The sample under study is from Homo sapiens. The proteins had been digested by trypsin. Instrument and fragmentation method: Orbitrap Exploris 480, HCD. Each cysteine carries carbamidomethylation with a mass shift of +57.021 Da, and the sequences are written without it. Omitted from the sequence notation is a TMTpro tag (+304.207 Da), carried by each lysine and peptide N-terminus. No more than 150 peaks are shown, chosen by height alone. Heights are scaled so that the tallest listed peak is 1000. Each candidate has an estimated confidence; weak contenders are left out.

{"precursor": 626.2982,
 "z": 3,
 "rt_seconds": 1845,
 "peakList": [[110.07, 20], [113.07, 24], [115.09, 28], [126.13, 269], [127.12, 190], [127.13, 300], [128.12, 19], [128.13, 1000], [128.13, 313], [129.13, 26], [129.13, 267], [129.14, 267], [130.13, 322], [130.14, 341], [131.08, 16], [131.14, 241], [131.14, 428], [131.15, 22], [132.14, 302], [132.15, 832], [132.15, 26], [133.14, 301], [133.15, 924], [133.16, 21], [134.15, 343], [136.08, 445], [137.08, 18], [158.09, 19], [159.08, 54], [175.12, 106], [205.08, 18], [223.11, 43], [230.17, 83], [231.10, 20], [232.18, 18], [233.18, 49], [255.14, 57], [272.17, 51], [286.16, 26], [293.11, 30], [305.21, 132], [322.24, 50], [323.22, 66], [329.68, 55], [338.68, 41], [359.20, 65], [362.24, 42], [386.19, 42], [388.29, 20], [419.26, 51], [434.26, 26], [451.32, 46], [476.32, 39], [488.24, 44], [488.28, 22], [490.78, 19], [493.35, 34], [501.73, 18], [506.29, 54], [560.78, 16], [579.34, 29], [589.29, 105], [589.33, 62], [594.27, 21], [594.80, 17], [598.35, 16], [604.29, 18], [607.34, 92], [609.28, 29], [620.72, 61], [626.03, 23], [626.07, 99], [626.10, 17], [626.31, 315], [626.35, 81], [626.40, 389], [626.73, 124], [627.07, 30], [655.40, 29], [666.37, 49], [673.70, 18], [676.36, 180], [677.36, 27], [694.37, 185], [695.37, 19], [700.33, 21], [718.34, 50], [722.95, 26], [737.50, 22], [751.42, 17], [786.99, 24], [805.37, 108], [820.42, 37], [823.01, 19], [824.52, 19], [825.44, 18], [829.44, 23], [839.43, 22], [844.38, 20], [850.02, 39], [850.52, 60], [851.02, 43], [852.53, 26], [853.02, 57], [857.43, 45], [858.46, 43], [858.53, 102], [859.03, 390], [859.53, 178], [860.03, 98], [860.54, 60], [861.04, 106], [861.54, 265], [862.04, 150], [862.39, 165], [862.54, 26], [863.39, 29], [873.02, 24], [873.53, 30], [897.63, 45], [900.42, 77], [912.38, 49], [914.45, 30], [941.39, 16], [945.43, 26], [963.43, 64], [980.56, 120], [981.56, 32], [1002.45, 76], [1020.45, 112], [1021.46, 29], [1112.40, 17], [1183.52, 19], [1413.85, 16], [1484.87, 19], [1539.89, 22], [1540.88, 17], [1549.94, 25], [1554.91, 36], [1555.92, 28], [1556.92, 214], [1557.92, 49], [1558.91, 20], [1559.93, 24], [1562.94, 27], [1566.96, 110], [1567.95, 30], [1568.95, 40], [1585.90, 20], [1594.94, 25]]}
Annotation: 175.12 -> y1 +R; 272.17 -> y2 +P; 359.20 -> y3 +S; 488.24 -> y4 +E; 589.29 -> y5 +T; 718.34 -> y6 +E; 805.37 -> y7 +S; 862.39 -> y8 +G; 963.43 -> y9 +T; 1020.45 -> y10 +G; 1183.52 -> y11 +Y; 362.24 -> b1 +G; 419.26 -> b2 +G; 506.29 -> b3 +S; 607.34 -> b4 +T; 694.37 -> b5 +S; 857.43 -> b6 +Y; 914.45 -> b7 +G; 158.09 -> y1-NH3; 255.14 -> y2-NH3; 700.33 -> y6-H2O; 844.38 -> y8-H2O; 945.43 -> y9-H2O; 1002.45 -> y10-H2O; 501.73 -> y10-H2O^2+; 488.28 -> b3-H2O; 589.33 -> b4-H2O; 676.36 -> b5-H2O; 839.43 -> b6-H2O; 579.34 -> a4; 666.37 -> a5; 829.44 -> a6; 131.08 -> internal GT-CO; 159.08 -> internal GT; 231.10 -> internal ET; 136.08 -> Y immonium; 305.21 -> cleaved tag; 126.13 -> tag reporter; 127.12 -> tag reporter; 127.13 -> tag reporter; 128.12 -> tag reporter; 128.13 -> tag reporter; 128.13 -> tag reporter; 129.13 -> tag reporter; 129.13 -> tag reporter; 129.14 -> tag reporter; 130.13 -> tag reporter; 130.14 -> tag reporter; 131.14 -> tag reporter; 131.14 -> tag reporter; 131.15 -> tag reporter; 132.14 -> tag reporter; 132.15 -> tag reporter; 132.15 -> tag reporter; 133.14 -> tag reporter; 133.15 -> tag reporter; 133.16 -> tag reporter; 134.15 -> tag reporter; 137.08 -> Y immonium isotope; 677.36 -> b5-H2O isotope; 695.37 -> b5 isotope; 863.39 -> y8 isotope; 1021.46 -> y10 isotope
Possible identities:
#1 GGSTSYGTGSETESPR - 99%
Mods: only the fixed ones; Calculated monoisotopic mass: 1875.8771 Da; Precursor error: -2.3 ppm; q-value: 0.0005; Protein: Fibrinogen alpha chain (FGA, P02671); Location: 272-287; Species: Homo sapiens; Neutral mass: 1875.873 Da